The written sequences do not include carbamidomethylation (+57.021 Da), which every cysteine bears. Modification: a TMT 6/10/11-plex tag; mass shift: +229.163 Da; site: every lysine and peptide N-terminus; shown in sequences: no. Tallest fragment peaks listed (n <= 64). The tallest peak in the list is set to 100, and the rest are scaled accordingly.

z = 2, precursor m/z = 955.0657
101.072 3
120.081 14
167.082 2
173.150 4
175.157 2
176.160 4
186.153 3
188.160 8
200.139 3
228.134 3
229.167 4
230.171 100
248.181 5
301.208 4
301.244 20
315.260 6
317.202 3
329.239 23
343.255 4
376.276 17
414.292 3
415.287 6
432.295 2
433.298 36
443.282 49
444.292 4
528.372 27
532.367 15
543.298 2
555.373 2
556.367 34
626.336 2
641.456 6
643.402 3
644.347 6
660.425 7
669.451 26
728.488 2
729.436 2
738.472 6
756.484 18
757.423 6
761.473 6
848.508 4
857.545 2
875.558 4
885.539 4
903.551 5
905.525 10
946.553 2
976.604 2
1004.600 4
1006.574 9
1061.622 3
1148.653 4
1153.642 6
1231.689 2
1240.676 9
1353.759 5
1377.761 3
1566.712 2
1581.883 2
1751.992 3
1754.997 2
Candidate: VNLLSFTGSTQVGK [confident]
Calculated mass: 1908.1086 Da
Cleavages seen: 13 of 13
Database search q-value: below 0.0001
Protein: Alpha-aminoadipic semialdehyde dehydrogenase (Aldh7a1, Q9DBF1)
Position in protein: 267-280
Stretches of unproven order: none
Peak annotations: y1 (376.276) | y2 (433.298) | y3 (532.367) | y4 (660.425) | y5 (761.473) | y6 (848.508) | y7 (905.525) | y8 (1006.574) | y9 (1153.642) | y10 (1240.676) | y11 (1353.759) | b1 (329.239) | b2 (443.282) | b3 (556.367) | b4 (669.451) | b5 (756.484) | b6 (903.551) | b7 (1004.600) | b8 (1061.622) | b9 (1148.653) | b11 (1377.761) | y4-NH3 (643.402) | b5-H2O (738.472) | b6-H2O (885.539) | b10-H2O (1231.689) | a1 (301.244) | a2 (415.287) | a3 (528.372) | a4 (641.456) | a5 (728.488) | a6 (875.558) | a7 (976.604) | precursor-NH3++ (946.553) | internal NL-CO (200.139) | internal NL (228.134) | imm Q (101.072) | imm F (120.081) | tag ion (230.171)

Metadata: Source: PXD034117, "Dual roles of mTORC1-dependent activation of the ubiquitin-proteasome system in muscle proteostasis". Derived from Mus musculus. Sample details: material: skeletal muscle. Proteolytic enzyme: trypsin. Run on Q Exactive HF.